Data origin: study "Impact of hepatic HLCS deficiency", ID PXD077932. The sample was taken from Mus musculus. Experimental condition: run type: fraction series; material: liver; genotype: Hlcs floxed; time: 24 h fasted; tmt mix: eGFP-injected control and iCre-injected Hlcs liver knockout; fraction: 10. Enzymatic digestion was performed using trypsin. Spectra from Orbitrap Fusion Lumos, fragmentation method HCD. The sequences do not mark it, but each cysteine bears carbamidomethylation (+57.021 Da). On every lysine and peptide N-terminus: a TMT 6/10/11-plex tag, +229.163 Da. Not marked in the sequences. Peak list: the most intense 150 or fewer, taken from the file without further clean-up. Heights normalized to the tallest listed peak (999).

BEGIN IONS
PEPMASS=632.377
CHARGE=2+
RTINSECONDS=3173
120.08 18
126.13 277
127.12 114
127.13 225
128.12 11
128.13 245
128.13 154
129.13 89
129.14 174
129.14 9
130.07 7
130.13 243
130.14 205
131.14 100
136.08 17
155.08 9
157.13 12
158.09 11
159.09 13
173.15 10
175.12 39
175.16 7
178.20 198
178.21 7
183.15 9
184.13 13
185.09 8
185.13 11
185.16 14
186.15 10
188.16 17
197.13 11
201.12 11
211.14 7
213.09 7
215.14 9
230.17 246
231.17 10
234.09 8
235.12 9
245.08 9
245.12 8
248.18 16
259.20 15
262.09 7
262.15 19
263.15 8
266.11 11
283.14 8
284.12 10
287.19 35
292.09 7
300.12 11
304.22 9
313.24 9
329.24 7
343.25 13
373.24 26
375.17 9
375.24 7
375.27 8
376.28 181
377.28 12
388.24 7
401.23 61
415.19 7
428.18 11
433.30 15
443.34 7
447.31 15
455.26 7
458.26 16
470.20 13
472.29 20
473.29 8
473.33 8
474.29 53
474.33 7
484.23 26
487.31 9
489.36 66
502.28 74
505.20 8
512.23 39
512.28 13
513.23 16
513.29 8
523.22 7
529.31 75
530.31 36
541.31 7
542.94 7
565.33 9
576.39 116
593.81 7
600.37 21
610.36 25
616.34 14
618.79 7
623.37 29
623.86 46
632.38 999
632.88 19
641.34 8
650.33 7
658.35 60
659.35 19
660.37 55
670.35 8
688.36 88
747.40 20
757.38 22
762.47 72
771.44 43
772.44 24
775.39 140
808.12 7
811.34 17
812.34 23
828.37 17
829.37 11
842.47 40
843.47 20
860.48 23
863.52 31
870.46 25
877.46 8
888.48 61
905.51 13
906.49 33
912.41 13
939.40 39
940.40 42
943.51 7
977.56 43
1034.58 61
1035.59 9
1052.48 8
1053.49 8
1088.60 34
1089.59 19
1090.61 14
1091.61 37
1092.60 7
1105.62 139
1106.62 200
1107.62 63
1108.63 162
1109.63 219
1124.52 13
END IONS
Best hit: GNTWSLK - confident
Molecular formula: C52[13C]8H96N12[15N]2O15; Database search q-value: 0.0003; Taxon: Mus musculus
Fragment ions:
376.28,y1
489.36,y2
576.39,y3
762.47,y4
863.52,y5
977.56,y6
287.19,b1
401.23,b2
502.28,b3
688.36,b4
775.39,b5
888.48,b6
670.35,b4-H2O
757.38,b5-H2O
870.46,b6-H2O
259.20,a1
373.24,a2
474.29,a3
660.37,a4
747.40,a5
860.48,a6
623.37,p-H2O^2+
623.86,p-NH3^2+
632.38,p^2+
159.09,imm(W)
230.17,intact tag
126.13,reporter ion
127.12,reporter ion
127.13,reporter ion
128.12,reporter ion
128.13,reporter ion
128.13,reporter ion
129.13,reporter ion
129.14,reporter ion
129.14,reporter ion
130.13,reporter ion
130.14,reporter ion
131.14,reporter ion
231.17,intact tag 13C
377.28,y1 13C
632.88,p^2+ 13C